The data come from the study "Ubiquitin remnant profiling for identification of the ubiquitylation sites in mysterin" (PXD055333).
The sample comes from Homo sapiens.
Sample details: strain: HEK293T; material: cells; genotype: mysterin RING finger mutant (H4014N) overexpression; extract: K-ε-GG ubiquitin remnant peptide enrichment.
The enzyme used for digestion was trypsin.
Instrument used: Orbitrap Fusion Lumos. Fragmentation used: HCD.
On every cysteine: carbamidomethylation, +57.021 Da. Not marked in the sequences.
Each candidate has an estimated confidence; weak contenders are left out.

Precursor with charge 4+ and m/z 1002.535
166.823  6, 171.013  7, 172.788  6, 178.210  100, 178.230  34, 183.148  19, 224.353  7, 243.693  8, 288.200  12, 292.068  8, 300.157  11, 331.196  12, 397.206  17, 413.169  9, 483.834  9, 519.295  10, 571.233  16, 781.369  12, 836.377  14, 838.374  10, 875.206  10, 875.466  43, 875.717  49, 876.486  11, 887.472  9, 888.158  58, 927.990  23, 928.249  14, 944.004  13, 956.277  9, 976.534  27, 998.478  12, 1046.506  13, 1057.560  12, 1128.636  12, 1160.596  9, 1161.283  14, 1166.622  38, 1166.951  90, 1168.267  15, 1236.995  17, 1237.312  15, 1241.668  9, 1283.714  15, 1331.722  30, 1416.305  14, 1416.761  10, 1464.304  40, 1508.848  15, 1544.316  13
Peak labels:
288.20  y2
300.16  b3
397.21  b4
413.17  int. PEGE
571.23  int. PEGEAS
888.16  y21³⁺
944.00  y14²⁺
976.53  y24³⁺
1128.64  y8
1166.62  y30³⁺
1166.95  y30³⁺ isotope
1331.72  y21²⁺
1464.30  y24²⁺
Likeliest peptide: ADIPLPEGEASPPAPPLKQVLEMQEQLQK[+114.0429]LEVELR, probability 0.50; or ADIPLPEGEASPPAPPLK[+114.0429]QVLEMQEQLQKLEVELR, probability 0.10; or none of these, probability 0.40
Neutral mass: 4006.111 Da